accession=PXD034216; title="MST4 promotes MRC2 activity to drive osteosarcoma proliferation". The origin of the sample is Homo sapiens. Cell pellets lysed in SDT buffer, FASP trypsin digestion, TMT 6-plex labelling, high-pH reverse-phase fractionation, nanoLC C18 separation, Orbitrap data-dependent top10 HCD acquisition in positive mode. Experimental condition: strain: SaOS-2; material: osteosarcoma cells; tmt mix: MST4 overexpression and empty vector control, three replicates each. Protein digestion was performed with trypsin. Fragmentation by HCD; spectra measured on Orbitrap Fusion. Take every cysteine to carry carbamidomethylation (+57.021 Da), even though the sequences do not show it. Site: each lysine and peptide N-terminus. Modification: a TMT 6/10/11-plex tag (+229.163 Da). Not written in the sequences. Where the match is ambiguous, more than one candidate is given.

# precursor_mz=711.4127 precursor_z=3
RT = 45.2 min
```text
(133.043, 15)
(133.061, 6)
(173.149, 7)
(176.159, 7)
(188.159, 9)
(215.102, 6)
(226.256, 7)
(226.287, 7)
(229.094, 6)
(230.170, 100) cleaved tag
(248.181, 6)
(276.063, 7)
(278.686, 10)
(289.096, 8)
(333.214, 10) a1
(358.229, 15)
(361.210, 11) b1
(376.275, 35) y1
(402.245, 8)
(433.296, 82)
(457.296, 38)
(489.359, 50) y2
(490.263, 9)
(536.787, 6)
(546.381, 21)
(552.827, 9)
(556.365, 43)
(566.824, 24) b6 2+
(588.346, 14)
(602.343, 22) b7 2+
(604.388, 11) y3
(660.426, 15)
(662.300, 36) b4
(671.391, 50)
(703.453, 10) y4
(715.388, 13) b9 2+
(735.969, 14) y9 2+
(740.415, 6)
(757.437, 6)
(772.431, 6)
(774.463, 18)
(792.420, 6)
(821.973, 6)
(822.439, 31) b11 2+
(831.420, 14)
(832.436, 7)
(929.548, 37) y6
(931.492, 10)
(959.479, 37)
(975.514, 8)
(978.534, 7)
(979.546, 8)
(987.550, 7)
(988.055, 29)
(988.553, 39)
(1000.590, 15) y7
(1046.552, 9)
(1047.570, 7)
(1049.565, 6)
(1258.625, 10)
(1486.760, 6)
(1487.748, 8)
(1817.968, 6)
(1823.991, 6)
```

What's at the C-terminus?
It is lysine (K).

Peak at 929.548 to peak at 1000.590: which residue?
The match is alanine (A): gap 71.042, residue mass 71.037.

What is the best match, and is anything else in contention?
MEGDLKAPEVDIK (prob. 99%)

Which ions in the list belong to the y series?
y1, y2, y3, y4, y6, y7 and y9.

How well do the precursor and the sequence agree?
Error -0.2 ppm vs. calculated m/z 711.4129.

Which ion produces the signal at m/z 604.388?
m/z 604.388 corresponds to y3, i.e. the last 3 residues (DIK), charge 1+.

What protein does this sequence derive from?
Neuroblast differentiation-associated protein AHNAK (AHNAK, Q09666), residues 4026 to 4038.